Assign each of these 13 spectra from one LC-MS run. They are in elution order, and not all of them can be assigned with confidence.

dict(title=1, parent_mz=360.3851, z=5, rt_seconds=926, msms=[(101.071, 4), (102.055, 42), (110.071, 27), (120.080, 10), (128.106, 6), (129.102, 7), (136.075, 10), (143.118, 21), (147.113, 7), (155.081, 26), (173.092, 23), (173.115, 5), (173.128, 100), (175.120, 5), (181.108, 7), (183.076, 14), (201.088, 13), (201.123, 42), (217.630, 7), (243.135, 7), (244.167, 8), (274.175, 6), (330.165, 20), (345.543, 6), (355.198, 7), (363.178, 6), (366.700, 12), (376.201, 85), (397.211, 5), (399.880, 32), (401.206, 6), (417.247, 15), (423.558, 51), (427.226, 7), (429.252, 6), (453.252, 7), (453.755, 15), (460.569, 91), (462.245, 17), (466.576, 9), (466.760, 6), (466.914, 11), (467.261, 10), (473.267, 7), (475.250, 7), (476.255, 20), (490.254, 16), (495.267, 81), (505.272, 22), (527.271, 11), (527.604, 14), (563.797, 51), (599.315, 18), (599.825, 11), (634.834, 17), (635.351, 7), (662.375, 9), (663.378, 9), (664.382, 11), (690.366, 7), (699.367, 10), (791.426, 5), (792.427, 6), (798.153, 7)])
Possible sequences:
  TVEAEAAHGTVTRHYR (99%)
Elemental formula: C76H120N26O25; Calculated monoisotopic mass: 1796.8918 Da; Observed mass: 1796.889 Da; Order taken from the database: T1-V2, T10-V11, T12-Y15
Assigned peaks:
ion	m/z
y1	175.120
y5(2+)	366.700
y7(2+)	466.760
y8(2+)	495.267
y9(2+)	563.797
y9(3+)	376.201
y10(2+)	599.315
y10(3+)	399.880
y11(2+)	634.834
y11(3+)	423.558
y12(3+)	466.576
y13(3+)	490.254
b2	201.123
b3	330.165
b4	401.206
a2	173.128
int(EA-CO)	173.092
int(EA-H2O)	183.076
int(EA)	201.088
Imm-E	102.055
Imm-H	110.071
Imm-Y	136.075
y12(3+) 13C	466.914

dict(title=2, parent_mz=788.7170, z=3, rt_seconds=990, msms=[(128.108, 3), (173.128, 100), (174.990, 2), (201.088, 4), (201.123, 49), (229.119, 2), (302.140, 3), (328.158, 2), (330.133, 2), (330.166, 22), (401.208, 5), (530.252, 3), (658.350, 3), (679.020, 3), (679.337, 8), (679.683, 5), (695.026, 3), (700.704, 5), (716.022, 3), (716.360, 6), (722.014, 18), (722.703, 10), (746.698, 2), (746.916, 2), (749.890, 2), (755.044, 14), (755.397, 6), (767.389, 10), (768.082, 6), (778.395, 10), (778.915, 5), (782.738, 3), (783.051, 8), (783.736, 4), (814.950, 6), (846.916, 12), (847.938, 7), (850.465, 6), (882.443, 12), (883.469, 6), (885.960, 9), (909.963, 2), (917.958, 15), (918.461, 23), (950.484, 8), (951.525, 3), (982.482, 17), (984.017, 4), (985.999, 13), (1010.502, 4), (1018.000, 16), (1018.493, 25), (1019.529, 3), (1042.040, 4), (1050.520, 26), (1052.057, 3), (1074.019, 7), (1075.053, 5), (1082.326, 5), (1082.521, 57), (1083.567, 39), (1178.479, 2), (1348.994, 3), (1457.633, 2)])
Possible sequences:
  TVEAEAAHGTVTRHYRM[Oxidation]YQK (90%)
Elemental formula: C101H158N32O32S; Calculated monoisotopic mass: 2363.1441 Da; Observed mass: 2363.129 Da; Order taken from the database: T10-K20
Assigned peaks:
ion	m/z
y11(2+)	749.890
y12(2+)	778.395
y13(2+)	846.916
y14(2+)	882.443
y15(2+)	917.958
y16(2+)	982.482
y17(2+)	1018.000
y18(2+)	1082.521
y18(3+)	722.014
y19(3+)	755.044
b2	201.123
b3	330.166
b4	401.208
b5	530.252
y15-CH4SO(2+)	885.960
y16-CH4SO(2+)	950.484
y17-CH4SO(2+)	985.999
y18-CH4SO(2+)	1050.520
y18-NH3(2+)	1074.019
a2	173.128
precursor-CH4SO(3+)	767.389
precursor-NH3(3+)	783.051
int(EA)	201.088
int(VE)	229.119
y15(2+) 13C	918.461
y17(2+) 13C	1018.493

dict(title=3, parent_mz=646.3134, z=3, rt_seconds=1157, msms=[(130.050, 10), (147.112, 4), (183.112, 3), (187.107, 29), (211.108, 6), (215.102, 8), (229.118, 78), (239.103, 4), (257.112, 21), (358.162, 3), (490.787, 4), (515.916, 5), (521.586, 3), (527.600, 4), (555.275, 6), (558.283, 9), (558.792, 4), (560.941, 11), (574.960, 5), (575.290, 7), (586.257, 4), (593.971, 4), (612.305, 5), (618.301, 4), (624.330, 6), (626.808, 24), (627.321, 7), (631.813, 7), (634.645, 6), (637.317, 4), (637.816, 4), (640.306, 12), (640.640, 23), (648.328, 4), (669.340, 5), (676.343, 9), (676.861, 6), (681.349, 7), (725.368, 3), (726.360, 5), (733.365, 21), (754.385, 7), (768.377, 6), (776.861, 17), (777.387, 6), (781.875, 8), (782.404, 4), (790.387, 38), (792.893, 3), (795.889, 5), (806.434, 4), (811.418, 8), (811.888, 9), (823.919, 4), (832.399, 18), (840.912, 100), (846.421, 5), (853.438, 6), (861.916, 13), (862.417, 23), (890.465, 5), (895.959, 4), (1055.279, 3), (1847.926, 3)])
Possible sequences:
  [Acetyl]-DVTNNVHYENYRSRK (99%)
Elemental formula: C82H125N27O28; Calculated monoisotopic mass: 1935.9187 Da; Observed mass: 1935.918 Da; Order taken from the database: D1-V2, Y8-R14
Assigned peaks:
ion	m/z
y1	147.112
y8(2+)	558.283
y9(2+)	626.808
y10(2+)	676.343
y11(2+)	733.365
y12(2+)	790.387
y13(2+)	840.912
y13(3+)	560.941
b2	257.112
b3	358.162
y6-NH3	806.434
y9-NH3(2+)	618.301
y12-NH3(2+)	781.875
y13-NH3(2+)	832.399
b2-H2O	239.103
a1	130.050
a2	229.118
precursor-H2O(3+)	640.306
precursor-NH3(3+)	640.640

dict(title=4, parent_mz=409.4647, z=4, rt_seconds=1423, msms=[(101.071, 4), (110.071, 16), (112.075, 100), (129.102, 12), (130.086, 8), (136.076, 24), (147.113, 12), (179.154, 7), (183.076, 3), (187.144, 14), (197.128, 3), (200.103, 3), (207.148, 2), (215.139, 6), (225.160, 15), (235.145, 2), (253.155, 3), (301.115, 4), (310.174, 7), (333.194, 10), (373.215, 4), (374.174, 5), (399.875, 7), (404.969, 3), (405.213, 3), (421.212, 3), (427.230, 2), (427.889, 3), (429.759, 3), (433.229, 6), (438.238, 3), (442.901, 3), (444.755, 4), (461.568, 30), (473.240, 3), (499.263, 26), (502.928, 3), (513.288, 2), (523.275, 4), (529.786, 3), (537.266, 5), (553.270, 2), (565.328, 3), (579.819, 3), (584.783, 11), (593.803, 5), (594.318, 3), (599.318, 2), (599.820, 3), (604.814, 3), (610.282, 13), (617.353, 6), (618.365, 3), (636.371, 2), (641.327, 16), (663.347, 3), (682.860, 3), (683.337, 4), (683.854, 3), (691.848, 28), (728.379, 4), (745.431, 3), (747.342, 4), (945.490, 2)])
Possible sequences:
  [Acetyl]-PITIGRHAHGDQYK (99%)
Elemental formula: C72H111N23O21; Calculated monoisotopic mass: 1633.8325 Da; Observed mass: 1633.830 Da; Order taken from the database: G5-A8, G10-D11
Assigned peaks:
ion	m/z
y1	147.113
y2	310.174
y3	438.238
y5	610.282
y6	747.342
y6(2+)	374.174
y10(2+)	584.783
y11(2+)	641.327
y11(3+)	427.889
y12(2+)	691.848
y12(3+)	461.568
y13(3+)	499.263
b2	253.155
b8(2+)	444.755
b9(2+)	513.288
b11(3+)	399.875
b12(2+)	663.347
y1-H2O	129.102
y1-NH3	130.086
y3-NH3	421.212
y12-NH3(2+)	683.337
b2-H2O	235.145
a1	112.075
a2	225.160
precursor-NH3(4+)	405.213
int(IT-CO)	187.144
int(IT-H2O)	197.128
int(IT)	215.139
int(GDQ)	301.115
Imm-Q	101.071
Imm-H	110.071
Imm-Y	136.076

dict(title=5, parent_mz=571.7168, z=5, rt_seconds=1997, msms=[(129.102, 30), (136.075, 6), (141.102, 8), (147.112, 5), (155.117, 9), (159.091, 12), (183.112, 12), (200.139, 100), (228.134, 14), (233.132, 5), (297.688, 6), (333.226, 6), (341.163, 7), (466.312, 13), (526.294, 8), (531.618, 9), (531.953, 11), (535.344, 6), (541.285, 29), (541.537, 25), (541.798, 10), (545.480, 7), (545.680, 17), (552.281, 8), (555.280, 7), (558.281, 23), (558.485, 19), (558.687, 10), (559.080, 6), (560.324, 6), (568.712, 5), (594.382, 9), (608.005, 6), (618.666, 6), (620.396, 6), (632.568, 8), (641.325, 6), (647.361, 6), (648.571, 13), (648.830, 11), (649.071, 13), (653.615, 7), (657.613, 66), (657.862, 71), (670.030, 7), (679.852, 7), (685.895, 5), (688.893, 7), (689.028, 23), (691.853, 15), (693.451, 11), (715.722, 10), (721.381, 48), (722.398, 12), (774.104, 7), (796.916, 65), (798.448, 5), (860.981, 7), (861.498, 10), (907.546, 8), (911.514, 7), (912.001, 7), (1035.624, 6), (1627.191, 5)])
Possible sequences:
  NIPRLVPGWTKPITIGRHAHGDQYK (90%)
Elemental formula: C130H204N40O33; Calculated monoisotopic mass: 2853.5514 Da; Observed mass: 2853.548 Da; Order taken from the database: N1-I2, P3-L5, P12-I13, I15-Y24
Assigned peaks:
ion	m/z
y1	147.112
y11(2+)	641.325
y12(2+)	691.853
y14(2+)	796.916
y14(3+)	531.618
y15(2+)	860.981
y16(3+)	608.005
y17(3+)	670.030
y18(3+)	689.028
y19(3+)	721.381
y23(5+)	526.294
b2	228.134
b5	594.382
b5(2+)	297.688
b6	693.451
y1-H2O	129.102
a2	200.139
int(PGW)	341.163
int(PRLV)	466.312
Imm-Y	136.075
Imm-W	159.091
y14(3+) 13C	531.953

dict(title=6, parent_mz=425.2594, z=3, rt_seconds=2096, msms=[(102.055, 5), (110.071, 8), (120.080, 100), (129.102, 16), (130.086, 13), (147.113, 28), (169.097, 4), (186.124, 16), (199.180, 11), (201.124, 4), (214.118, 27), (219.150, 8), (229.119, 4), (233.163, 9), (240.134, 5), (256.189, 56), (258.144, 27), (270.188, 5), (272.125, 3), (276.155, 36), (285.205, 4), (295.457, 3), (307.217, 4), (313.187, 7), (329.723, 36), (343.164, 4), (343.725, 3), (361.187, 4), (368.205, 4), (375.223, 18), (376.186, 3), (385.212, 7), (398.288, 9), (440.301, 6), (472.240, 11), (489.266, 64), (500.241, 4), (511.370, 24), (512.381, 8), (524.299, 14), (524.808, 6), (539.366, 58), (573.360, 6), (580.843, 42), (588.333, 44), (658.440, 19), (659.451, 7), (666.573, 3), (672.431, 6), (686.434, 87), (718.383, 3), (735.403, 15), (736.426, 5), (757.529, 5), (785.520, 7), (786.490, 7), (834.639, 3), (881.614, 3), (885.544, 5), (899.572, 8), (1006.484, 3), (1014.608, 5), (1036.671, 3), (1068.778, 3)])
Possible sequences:
  LIRGVFVNVEK (99%)
Elemental formula: C59H100N16O15; Calculated monoisotopic mass: 1272.7554 Da; Observed mass: 1272.756 Da; Order taken from the database: R3-G4
Assigned peaks:
ion	m/z
y1	147.113
y2	276.155
y3	375.223
y4	489.266
y5	588.333
y6	735.403
y6(2+)	368.205
y9(2+)	524.299
y10(2+)	580.843
b4	440.301
b5	539.366
b5(2+)	270.188
b6	686.434
y1-H2O	129.102
y1-NH3	130.086
y2-H2O	258.144
y4-NH3	472.240
y6-NH3	718.383
a2	199.180
a5	511.370
a6	658.440
int(VN-CO)	186.124
int(VE-CO)	201.124
int(VN)	214.118
int(VE)	229.119
int(VNV)	313.187
int(NVE)	343.164
int(FVN)	361.187
Imm-E	102.055
Imm-F	120.080

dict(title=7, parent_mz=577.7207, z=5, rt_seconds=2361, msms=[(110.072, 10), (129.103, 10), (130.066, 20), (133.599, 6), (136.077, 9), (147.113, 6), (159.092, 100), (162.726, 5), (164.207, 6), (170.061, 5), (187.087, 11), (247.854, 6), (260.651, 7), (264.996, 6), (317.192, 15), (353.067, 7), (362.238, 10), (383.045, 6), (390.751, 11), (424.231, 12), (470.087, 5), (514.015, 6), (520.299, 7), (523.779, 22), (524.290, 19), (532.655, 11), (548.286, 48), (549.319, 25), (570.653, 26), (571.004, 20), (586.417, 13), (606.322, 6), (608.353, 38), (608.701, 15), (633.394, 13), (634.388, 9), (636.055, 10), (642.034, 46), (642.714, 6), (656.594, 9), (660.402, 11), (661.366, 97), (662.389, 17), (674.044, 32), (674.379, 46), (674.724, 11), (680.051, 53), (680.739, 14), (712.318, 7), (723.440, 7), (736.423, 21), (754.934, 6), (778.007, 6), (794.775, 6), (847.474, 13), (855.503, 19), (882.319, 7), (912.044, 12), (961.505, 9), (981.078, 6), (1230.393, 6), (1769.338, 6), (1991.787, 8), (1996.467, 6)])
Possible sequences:
  LRDYIWNTLNSGRVVPGYGHAVLRK (90%)
Elemental formula: C131H206N40O34; Calculated monoisotopic mass: 2883.5620 Da; Observed mass: 2883.567 Da; Order taken from the database: L1-Y4, N10-S11, G12-V15, P16-Y18, H20-R24
Assigned peaks:
ion	m/z
y1	147.113
y6(2+)	362.238
y7(2+)	390.751
y10(2+)	549.319
y14(2+)	754.934
y16(3+)	570.653
y17(3+)	608.353
y18(3+)	642.034
y19(3+)	680.051
b4	548.286
b5	661.366
b6(2+)	424.231
b7	961.505
y1-H2O	129.103
Imm-H	110.072
Imm-Y	136.077
Imm-W	159.092

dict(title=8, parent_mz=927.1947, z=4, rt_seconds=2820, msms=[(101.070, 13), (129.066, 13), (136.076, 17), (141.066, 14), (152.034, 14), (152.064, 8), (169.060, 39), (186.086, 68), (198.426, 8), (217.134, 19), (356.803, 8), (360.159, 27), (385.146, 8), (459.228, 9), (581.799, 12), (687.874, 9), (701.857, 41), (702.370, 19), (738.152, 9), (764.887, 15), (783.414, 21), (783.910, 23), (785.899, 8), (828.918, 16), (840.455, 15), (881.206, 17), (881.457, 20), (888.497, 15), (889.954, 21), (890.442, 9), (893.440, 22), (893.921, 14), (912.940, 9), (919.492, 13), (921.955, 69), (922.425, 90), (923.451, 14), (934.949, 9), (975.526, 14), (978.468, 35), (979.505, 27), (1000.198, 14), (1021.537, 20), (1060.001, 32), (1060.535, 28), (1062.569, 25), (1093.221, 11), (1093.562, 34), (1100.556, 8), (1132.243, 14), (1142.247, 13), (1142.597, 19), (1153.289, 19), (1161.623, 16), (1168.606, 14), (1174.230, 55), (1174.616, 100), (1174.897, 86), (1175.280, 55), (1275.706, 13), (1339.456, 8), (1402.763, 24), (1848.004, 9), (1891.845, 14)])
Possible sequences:
  GQPFDVGPRYTQLQYIGEGAYGM[Oxidation]VSSAYDHVRK (60%)
Observed mass: 3704.750 Da
Assigned peaks:
ion	m/z
y10	1161.623
y18(2+)	978.468
y19(2+)	1060.001
y31(3+)	1174.230
y32(4+)	912.940
b2	186.086
b2-NH3	169.060
b14-NH3(2+)	785.899
b16-H2O(2+)	923.451
Imm-Q	101.070
Imm-Y	136.076

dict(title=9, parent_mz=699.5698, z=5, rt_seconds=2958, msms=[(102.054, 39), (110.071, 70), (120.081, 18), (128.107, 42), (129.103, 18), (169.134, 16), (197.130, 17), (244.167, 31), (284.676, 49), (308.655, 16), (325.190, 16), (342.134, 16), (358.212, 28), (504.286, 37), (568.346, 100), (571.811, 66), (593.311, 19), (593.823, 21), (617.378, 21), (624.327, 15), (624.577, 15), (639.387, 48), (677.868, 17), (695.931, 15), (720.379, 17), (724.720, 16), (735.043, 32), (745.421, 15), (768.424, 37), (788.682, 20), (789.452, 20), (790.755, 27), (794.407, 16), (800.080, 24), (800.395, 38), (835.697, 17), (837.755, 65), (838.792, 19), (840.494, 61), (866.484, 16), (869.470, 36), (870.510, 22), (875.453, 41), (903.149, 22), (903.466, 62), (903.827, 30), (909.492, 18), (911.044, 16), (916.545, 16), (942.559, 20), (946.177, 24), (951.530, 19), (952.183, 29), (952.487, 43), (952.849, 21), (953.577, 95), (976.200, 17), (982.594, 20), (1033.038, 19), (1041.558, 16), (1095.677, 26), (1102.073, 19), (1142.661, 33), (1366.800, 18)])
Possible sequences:
  [Carbamyl]-IWHHTFYNELRVAPEEHPVLLTEAPLNPK (90%)
Elemental formula: C162H241N43O44; Calculated monoisotopic mass: 3492.7943 Da; Observed mass: 3492.813 Da; Order taken from the database: I1-V19, P25-L26, P28-K29
Assigned peaks:
ion	m/z
y2	244.167
y3	358.212
y5	568.346
y5(2+)	284.676
y6	639.387
y7	768.424
y8	869.470
b19(3+)	800.395
b23(3+)	952.487
a1	129.103
int(PLN)	325.190
Imm-E	102.054
Imm-H	110.071
Imm-F	120.081

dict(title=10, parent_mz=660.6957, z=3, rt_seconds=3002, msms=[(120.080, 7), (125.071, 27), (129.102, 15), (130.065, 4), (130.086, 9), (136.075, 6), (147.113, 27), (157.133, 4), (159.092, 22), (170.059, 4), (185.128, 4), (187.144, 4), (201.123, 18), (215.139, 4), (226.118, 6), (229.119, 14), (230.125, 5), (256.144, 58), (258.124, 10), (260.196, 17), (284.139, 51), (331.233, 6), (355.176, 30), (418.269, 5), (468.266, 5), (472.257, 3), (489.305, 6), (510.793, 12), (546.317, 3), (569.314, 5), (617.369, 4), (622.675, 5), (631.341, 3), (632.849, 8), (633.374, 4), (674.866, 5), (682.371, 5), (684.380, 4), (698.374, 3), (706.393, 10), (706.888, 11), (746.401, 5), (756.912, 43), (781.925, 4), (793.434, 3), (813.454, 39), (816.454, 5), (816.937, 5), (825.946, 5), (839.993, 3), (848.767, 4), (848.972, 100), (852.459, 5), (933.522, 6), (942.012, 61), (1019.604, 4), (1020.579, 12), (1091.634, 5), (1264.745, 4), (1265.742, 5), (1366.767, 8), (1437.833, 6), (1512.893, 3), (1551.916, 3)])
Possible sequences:
  PWALTFSYGRALQASALK (99%)
Elemental formula: C93H142N24O24; Calculated monoisotopic mass: 1979.0629 Da; Observed mass: 1979.065 Da; Order taken from the database: S7-L12
Assigned peaks:
ion	m/z
y1	147.113
y2	260.196
y3	331.233
y4	418.269
y5	489.305
y6	617.369
y12(2+)	632.849
y13(2+)	706.393
y14(2+)	756.912
y15(2+)	813.454
y16(2+)	848.972
y17(2+)	942.012
b2	284.139
b3	355.176
b4	468.266
b5	569.314
b12(2+)	682.371
b13(2+)	746.401
y1-H2O	129.102
y1-NH3	130.086
y4-NH3(2+)	201.123
b6-H2O	698.374
a2	256.144
int(AL-CO)	157.133
int(AL)	185.128
int(LT-CO)	187.144
int(LT)	215.139
int(WA)	258.124
int(WALT)	472.257
Imm-F	120.080
Imm-Y	136.075
Imm-W	159.092
y13(2+) 13C	706.888

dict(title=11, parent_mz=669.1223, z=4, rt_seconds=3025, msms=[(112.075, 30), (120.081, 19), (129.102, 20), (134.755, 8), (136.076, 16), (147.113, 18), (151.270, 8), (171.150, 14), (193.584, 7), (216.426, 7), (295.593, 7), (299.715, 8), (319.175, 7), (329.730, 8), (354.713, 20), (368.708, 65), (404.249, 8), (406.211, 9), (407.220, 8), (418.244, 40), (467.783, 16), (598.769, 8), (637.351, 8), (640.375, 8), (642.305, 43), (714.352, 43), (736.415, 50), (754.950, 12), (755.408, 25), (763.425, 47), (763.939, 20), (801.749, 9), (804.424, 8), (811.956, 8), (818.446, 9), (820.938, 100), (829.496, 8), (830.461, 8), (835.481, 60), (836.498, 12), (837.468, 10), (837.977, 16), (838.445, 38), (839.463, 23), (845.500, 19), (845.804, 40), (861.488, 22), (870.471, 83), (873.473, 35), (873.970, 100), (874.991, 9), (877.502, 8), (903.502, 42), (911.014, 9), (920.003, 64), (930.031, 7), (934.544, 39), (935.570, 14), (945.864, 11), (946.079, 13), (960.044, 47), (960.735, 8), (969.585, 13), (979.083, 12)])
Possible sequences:
  [Acetyl]-PNIRNVVVVDGVRTPFLLSGTSYK (90%)
Elemental formula: C121H197N33O35; Calculated monoisotopic mass: 2672.4650 Da; Observed mass: 2672.460 Da; Order taken from the database: P1-N5, G11-F16, S19-Y23
Assigned peaks:
ion	m/z
y1	147.113
y6	642.305
y7	755.408
y14(2+)	763.425
y15(2+)	820.938
y16(2+)	870.471
y17(2+)	920.003
b5	637.351
b5(2+)	319.175
b6	736.415
b6(2+)	368.708
b7	835.481
b7(2+)	418.244
b8	934.544
b8(2+)	467.783
b16(2+)	903.502
b17(2+)	960.044
b17(3+)	640.375
y1-H2O	129.102
y17-H2O(2+)	911.014
b7-NH3	818.446
a1	112.075
Imm-F	120.081
Imm-Y	136.076

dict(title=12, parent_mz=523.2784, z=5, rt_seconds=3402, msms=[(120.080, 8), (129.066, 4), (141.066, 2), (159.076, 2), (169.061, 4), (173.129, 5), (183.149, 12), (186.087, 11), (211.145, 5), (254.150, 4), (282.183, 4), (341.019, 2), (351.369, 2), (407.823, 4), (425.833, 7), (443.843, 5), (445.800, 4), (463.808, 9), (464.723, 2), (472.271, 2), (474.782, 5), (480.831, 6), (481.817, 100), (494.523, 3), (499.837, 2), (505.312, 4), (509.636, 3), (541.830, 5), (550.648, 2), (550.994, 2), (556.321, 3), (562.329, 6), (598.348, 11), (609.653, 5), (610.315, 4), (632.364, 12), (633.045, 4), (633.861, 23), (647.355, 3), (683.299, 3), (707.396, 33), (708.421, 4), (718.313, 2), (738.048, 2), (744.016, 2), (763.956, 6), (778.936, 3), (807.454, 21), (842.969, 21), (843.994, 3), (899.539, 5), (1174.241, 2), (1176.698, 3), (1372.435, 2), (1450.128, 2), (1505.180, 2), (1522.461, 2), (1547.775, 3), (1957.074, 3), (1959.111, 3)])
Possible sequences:
  GQETSTNPIASIFAWTRGLAHRAK (90%)
Elemental formula: C115H182N36O34; Calculated monoisotopic mass: 2611.3619 Da; Observed mass: 2611.356 Da; Order taken from the database: G1-Q2, E3-N7, P8-I9, T16-K24
Assigned peaks:
ion	m/z
y9(2+)	505.312
y10(2+)	598.348
y11(2+)	633.861
y12(2+)	707.396
y13(3+)	509.636
y14(2+)	807.454
y15(2+)	842.969
y15(3+)	562.329
y17(3+)	632.364
b2	186.087
b7	718.313
b2-NH3	169.061
int(PIA)	282.183
Imm-F	120.080

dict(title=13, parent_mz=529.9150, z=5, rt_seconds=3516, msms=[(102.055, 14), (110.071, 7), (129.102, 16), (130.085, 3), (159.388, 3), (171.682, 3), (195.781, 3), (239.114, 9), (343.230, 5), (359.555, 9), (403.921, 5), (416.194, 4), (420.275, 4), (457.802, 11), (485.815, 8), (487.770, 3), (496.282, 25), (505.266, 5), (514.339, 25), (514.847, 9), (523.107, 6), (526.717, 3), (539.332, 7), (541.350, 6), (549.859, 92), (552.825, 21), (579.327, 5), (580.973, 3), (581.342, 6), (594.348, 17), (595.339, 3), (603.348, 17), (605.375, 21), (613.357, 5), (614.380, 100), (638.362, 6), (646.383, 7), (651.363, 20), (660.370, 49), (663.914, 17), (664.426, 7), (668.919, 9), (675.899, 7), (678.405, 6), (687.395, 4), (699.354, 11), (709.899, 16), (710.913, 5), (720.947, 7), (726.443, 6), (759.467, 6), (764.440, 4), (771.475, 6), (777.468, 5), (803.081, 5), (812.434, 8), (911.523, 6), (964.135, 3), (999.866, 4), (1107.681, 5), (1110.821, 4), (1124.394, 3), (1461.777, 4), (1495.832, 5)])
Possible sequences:
  KLEEIIHQITNVEALIARARSLK (90%)
Elemental formula: C117H205N35O34; Calculated monoisotopic mass: 2644.5388 Da; Observed mass: 2644.539 Da; Order taken from the database: K1-I5, H7-Q8, I16-K23
Assigned peaks:
ion	m/z
y8(2+)	457.802
y9(2+)	514.339
y9(3+)	343.230
y10(2+)	549.859
y11(2+)	614.380
y12(2+)	663.914
y18(3+)	678.405
b5	613.357
b6	726.443
b8(2+)	496.282
b9(2+)	552.825
b10(2+)	603.348
b11(2+)	660.370
b12(2+)	709.899
y1-H2O	129.102
y1-NH3	130.085
y10-NH3(2+)	541.350
y11-H2O(2+)	605.375
b5-H2O	595.339
b8-NH3(2+)	487.770
b10-H2O(2+)	594.348
b11-H2O(2+)	651.363
Imm-E	102.055
Imm-H	110.071

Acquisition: Source organism: Homo sapiens. The digest was prepared with trypsin. Precursor fragmentation: HCD.